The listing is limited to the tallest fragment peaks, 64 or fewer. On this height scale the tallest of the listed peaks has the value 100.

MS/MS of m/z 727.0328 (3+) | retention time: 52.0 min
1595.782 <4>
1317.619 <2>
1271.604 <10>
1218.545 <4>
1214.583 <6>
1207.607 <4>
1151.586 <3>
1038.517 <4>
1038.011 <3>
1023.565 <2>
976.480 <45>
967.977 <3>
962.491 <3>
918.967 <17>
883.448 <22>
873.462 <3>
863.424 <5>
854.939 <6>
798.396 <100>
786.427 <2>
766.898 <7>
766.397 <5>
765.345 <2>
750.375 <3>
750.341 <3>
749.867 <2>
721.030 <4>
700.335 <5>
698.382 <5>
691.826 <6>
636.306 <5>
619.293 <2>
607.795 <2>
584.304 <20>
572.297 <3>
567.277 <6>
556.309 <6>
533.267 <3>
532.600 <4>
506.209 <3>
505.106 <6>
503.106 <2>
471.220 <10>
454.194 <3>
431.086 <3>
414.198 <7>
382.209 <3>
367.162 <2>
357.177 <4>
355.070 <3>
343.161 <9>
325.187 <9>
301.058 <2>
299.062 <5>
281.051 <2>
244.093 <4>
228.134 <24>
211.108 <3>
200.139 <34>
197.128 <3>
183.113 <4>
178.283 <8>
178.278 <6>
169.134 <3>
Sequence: NLDAGLPVQGPEDSTLHM(+15.99)IR [high]
Modified residues: oxidation on M18
Mass error: +1.2 ppm
Bonds covered: 12 of 19
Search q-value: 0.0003
Protein match: Arginine decarboxylase (speA, P21885)
Order not shown by the fragments: N1-L2, P11-D13, T15-L16, H17-R20
Fragment ions:
169.134 internal PV-CO
197.128 internal PV
200.139 a2
211.108 b2-NH3
228.134 b2
244.093 internal DAG
325.187 internal PVQ
343.161 b3
357.177 internal LDAG
382.209 internal PVQG
414.198 b4
454.194 b5-NH3
471.220 b5
556.309 a6
567.277 b6-NH3
572.297 y4
584.304 b6
607.795 y10²⁺
636.306 y11²⁺
691.826 y12-NH3²⁺
700.335 y12²⁺
721.030 prec-H2O³⁺
749.867 y13²⁺
750.375 y13²⁺ 13C
766.397 y14-CH4SO²⁺
766.898 y14-CH4SO²⁺ 13C
786.427 y6
798.396 y14²⁺
854.939 y15²⁺
873.462 y7
883.448 y16²⁺
918.967 y17²⁺
976.480 y18²⁺
1207.607 y11-CH4SO
1214.583 y10
1271.604 y11
1595.782 y14

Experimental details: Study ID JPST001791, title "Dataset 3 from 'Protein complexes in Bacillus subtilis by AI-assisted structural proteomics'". The analysed material came from Bacillus subtilis subsp. subtilis str. 168. Sample conditions: strain: 168; material: cells, soluble proteome; treatment: in-cell crosslinking with DSSO; extract: crosslinked peptides enriched by cation exchange and size exclusion chromatography. Peptides were produced with trypsin as the protease. The measurements were made on Orbitrap Fusion Lumos.